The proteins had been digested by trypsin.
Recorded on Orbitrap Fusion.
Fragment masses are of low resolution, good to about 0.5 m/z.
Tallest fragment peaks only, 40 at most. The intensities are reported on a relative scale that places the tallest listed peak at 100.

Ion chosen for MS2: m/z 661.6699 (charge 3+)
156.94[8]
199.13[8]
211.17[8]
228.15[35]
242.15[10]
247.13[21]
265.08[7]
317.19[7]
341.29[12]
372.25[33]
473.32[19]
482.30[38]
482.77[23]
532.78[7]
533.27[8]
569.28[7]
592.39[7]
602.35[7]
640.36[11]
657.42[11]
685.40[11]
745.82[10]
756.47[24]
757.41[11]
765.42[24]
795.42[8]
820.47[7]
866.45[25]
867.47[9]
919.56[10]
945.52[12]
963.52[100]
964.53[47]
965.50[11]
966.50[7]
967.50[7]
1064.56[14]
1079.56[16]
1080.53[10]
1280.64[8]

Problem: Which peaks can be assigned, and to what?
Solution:
372.25,y_3
473.32,y_4
602.35,y_5
765.42,y_6
866.45,y_7
963.52,y_8
482.30,y_8++
1064.56,y_9
532.78,y_9++
228.15,b_2
341.29,b_3
265.08,b_5++
685.40,b_7
919.56,b_9
945.52,y_8-H2O
1280.64,y_11-H2O
211.17,b_2-NH3
569.28,b_6-NH3
657.42,a_7
756.47,b_8 or y_14++
867.47,y_7 iso1
964.53,y_8 iso1

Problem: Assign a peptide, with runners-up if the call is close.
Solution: VQLMGGVAYTPTYETPQK (99%)

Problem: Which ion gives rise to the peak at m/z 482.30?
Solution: The peak at m/z 482.30 comes from y_8++, that is, the last 8 residues (PTYETPQK), charge 2+.

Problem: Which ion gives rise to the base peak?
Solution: What appears at m/z 963.52 is y_8, namely the last 8 residues (PTYETPQK), charge 1+.

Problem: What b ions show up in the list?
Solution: b2, b3, b5, b7 and b9.

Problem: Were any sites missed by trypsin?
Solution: No missed cleavages.